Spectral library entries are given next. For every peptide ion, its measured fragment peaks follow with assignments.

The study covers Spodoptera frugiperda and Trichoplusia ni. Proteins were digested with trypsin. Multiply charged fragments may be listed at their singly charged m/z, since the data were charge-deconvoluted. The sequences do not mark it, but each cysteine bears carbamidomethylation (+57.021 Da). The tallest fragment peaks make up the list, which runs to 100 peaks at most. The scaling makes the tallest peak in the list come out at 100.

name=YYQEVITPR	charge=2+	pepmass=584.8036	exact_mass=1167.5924
         m/z         Int.          Ion
======================================
     136.076           59        Imm-Y
     175.119            4           y1
     181.097            3
     230.114            2    int QE-CO
     240.099            2   int QE-H2O
     241.083            3
     255.146            6       y2-NH3
     258.109            7       int QE
     272.172           14           y2
     292.130            8       int YQ
     299.139           67           a2
     327.135           13           b2
     329.191            4
     340.151            3
     344.163            1
     356.193            2       y3-NH3
     357.177            3      int QEV
     373.220           24           y3
     421.174            4      int YQE
     421.739            1         y7++
     425.244            1
     442.278            3
     455.192            8           b3
     468.293            3       y4-H2O
     486.305           36           y4
     520.244            1     int YQEV
     696.405            3       y6-H2O
     714.416           69           y6
     798.449            3
     824.464           33       y7-H2O
     825.450           25       y7-NH3
     842.474          100           y7
     938.497            1
     988.524            1
    1005.539           17           y8
Estimated confidence: confident

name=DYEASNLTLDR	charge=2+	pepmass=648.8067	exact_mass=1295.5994
         m/z         Int.          Ion
======================================
     120.081            3
     127.609            1
     130.085            2
     136.076            8        Imm-Y
     140.356            1
     141.102            2
     158.092            1       y1-NH3
     169.097            8
     173.092            2
     175.120           25           y1
     191.119            3
     201.124            2
     219.113            7
     233.093            3
     240.134            7
     251.103           80           a2
     256.132            3
     279.098           20           b2
     290.147            3           y2
     306.146            3
     312.065            2
     327.165            3
     356.847            2
     398.205            2
     408.140           13           b3
     458.239            9
     504.279           13           y4
     525.159            2
     545.275            2
     617.362            7           y5
     626.258            7
     626.766            9
     639.775            3
     654.359           10
     670.487            2
     731.405           12           y6
     751.412          100
     793.376            3
     818.438           45           y7
     822.454            8
     871.467            3       y8-H2O
     889.475           59           y8
     892.456            3
     990.531           10
    1000.516            4       y9-H2O
    1001.497            3       y9-NH3
    1018.516           31           y9
    1233.505            9
    1257.592           15
Estimated confidence: confident

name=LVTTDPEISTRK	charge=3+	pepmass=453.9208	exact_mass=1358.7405
         m/z         Int.          Ion
======================================
     129.103            3       y1-H2O
     130.086            2       y1-NH3
     147.113            2           y1
     147.395            1
     147.418            1
     175.106            2
     175.119            4
     185.092            5   int TT-H2O
     185.165           15           a2
     187.144            6
     197.128            1
     201.123            2       int VT
     203.102            2       int TT
     213.161            4           b2
     215.139            2
     227.104            3       int PE
     260.106            1
     297.119            1
     300.119            4  int TTD-H2O
     303.213            2           y2
     318.130            2      int TTD
     339.202            1
     342.130            2      int DPE
     363.200            2
     404.261            1           y3
     450.243            2
     472.240            1
     476.287            2
     491.295            9           y4
     535.264            3
     545.267            2
     562.339            2
     565.283            1
     604.379           10           y5
     633.400            4
     648.349            3
     663.375            3
     694.315            7
     695.341            1
     702.380            3
     704.473            2
     732.462            3
     733.418            5           y6
     808.381            2
     830.474           54           y7
     906.579          100
     945.502           12           y8
    1046.549            3           y9
    1147.595            5          y10
Estimated confidence: confident

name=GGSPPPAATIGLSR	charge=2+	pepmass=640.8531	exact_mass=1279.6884
         m/z         Int.          Ion
======================================
     126.055            2
     167.081            1
     175.117            1           y1
     184.071            1       b3-H2O
     195.112            3       int PP
     264.134            5
     281.124            3       b4-H2O
     299.136            1           b4
     369.120            1
     378.176            1       b5-H2O
     432.251            1
     527.204            4
     540.408            1
     646.390            2           y6
     717.421            3           y7
     788.463            4           y8
     885.517           55           y9
     964.569            1
     965.552            1
     976.349            1
     982.570          100          y10
    1079.623           58          y11
Estimated confidence: confident